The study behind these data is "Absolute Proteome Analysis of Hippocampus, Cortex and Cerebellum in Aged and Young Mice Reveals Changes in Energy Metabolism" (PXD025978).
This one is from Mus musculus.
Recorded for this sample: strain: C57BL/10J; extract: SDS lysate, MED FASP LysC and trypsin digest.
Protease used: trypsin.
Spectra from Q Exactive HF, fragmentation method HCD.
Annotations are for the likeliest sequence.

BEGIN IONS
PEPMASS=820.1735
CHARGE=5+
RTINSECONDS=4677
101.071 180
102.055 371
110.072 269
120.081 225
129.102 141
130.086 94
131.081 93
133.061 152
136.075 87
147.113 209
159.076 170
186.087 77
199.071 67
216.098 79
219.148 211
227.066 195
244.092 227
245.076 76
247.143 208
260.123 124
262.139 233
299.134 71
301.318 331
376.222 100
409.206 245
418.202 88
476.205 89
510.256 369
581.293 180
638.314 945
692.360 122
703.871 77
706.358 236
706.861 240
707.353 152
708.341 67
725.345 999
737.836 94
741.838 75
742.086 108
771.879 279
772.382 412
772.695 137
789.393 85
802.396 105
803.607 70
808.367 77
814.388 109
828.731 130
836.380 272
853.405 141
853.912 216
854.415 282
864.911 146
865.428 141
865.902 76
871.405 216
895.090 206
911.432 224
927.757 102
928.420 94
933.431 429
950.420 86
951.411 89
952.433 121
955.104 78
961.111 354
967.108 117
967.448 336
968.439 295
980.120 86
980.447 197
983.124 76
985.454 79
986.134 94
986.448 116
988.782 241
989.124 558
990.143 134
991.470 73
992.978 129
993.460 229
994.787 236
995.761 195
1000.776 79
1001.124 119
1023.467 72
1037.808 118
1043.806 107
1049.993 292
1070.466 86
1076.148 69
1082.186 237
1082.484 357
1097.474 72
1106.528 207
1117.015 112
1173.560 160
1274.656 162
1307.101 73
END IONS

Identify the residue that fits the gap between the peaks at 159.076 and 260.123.
For a gap of 101.047, the match is threonine (T), with residue mass 101.048.

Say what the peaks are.
y7 = 725.345 | y6 = 638.314 | b24^3 = 933.431 | b14^2 isotope = 772.382 | immonium E = 102.055 | y4 = 510.256 | b25^3 isotope = 967.448 | y9 = 968.439 | b14^2 = 771.879 | y8-NH3 = 836.380 | immonium H = 110.072 | y3 = 409.206 | b13^2 isotope = 706.861 | b13^2 = 706.358 | y2 = 262.139 | int DQ = 244.092 | immonium F = 120.081 | b22^3 = 871.405 | y1 = 147.113 | b23^3 = 895.090 | int ED-H2O = 227.066 | y5 = 581.293 | immonium Q = 101.071 | b2 = 159.076 | b12 = 1274.656 | b20^2 = 1173.560 | b15^2 = 864.911 | y1-H2O = 129.102 | y8 = 853.405 | b3 = 260.123 | b25^3 = 967.108 | b19^2 = 1117.015 | b27^3 = 1043.806 | y1-NH3 = 130.086 | a2 = 131.081 | y9-NH3^2 = 476.205 | y9-NH3 = 951.411 | y8-H2O^2 = 418.202 | y9-H2O = 950.420 | int QS = 216.098 | int ED = 245.076 | y10 = 1097.474

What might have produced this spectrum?
TGTLTQNRMTVAHMWFDNQIHEADTTEDQSGATFDK
Confidence: 99%
Other possibilities: -